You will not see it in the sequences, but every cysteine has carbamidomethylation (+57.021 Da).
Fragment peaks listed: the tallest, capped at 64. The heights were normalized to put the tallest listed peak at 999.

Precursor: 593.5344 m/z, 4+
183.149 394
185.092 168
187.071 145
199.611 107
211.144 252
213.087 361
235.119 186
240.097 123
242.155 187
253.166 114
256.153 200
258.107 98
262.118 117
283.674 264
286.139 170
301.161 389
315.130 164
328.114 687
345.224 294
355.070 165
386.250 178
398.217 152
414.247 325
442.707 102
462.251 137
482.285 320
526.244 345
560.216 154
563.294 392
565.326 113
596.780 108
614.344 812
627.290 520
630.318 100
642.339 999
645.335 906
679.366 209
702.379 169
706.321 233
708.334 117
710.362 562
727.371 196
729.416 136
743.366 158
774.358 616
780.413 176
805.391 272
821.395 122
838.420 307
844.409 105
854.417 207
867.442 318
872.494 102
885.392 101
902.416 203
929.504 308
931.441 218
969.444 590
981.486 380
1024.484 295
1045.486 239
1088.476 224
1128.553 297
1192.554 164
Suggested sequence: SGRLPMPDDPLFNSTNM[Oxidation]HGLR - good, 90%
Mods: oxidation on M17
Theoretical neutral mass: 2370.1209 Da
Precursor error: -5.2 ppm
Backbone bonds with an ion: 13 of 20
Protein: Uncharacterized protein (LMXM_09_0010, E9AMK2)
Position in protein: 6-26
Assignments: b6 at 642.339, a6 at 614.344, int(PDD) at 328.114, b9 at 969.444, b3 at 301.161, y9-64 at 981.486, b4 at 414.247, y4 at 482.285, y8-64 at 867.442, y10-64 at 1128.553, y3 at 345.224, y9 at 1045.486, y8 at 931.441, y6-64 at 679.366, b8 at 854.417, b5(2+) at 256.153, a4 at 386.250, y7-64 at 780.413, y10 at 1192.554, y6 at 743.366, y10(2+) at 596.780, y7 at 844.409
Probably co-isolated: VGEQFTGM[Oxidation]FR (2+), giving b3 at 286.139, y4 at 526.244, y5 at 627.290, y6 at 774.358, y7 at 902.416, y9 at 1088.476

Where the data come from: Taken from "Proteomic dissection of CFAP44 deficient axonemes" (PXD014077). Sample source (organism): Leishmania mexicana MHOM/GT/2001/U1103. Experimental condition: strain: MHOM/GT/2001/U1103 Cas9 T7; material: flagellar skeletons (axonemes) of promastigotes; genotype: parental (Cas9 T7); extract: detergent- and salt-insoluble flagellar skeleton fraction. The sample was digested using trypsin. Fragmentation by HCD; spectra measured on Q Exactive.